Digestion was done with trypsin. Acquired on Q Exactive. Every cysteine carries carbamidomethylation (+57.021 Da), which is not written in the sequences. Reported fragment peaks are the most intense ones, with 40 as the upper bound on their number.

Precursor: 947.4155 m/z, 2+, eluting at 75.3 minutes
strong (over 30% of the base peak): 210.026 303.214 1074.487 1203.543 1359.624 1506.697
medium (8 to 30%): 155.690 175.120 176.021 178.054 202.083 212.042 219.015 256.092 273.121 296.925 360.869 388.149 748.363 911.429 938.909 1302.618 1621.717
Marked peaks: y1+ +R 175.120, y2+ +K 303.214, y6+ 748.363, y7+ +Y 911.429, y8+ +Y 1074.487, y9+ +E 1203.543, y10+ +V 1302.618, y11+ +G 1359.624, y12+ +F 1506.697, y13+ +D 1621.717, b2+ +NS 202.083, b3+ +A 273.121, b4+ +D 388.149, b3-NH3+ 256.092, parent-NH3++ 938.909
Peptide matches:
1. NSADFGVEYYSENDKR (99%)
Formula: C81H116N22O31 | Calculated mass: 1892.8177 Da | Share of listed intensity explained: 75% | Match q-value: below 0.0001 | Order taken from the database: N1-S2, S11-D14